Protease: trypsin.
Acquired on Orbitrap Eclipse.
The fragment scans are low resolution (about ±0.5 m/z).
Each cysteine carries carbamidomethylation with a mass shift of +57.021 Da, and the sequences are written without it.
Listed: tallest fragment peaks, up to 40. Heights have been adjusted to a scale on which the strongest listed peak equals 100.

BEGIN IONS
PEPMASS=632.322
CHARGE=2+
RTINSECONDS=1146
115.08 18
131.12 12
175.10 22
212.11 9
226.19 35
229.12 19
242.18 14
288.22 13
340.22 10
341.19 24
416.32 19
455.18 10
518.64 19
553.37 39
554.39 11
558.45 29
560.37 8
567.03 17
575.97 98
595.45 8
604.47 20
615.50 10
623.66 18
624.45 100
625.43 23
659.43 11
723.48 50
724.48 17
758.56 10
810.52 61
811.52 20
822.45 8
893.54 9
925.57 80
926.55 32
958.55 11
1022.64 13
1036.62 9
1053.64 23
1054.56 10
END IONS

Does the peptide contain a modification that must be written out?
Yes, list oxidation on M8.

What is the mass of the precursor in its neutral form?
1262.629 Da, obtained as 2 × (m/z − 1.00728).

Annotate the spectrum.
624.45: y5, 575.97: y10^2+, 723.48: y6, 625.43: y5 13C, 175.10: y1, 623.66: p-18^2+, 724.48: y6 13C, 242.18: b2, 1022.64: y9, 893.54: y8, 822.45: y7

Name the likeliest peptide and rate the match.
1. LQEAVVSM[+15.9949]QSR [high]

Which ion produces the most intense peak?
Peak at m/z 624.45, assigned y5: the last 5 residues (SMQSR), charge 1+.

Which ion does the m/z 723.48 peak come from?
The signal at m/z 723.48 corresponds to y6, namely the last 6 residues (VSMQSR), charge 1+.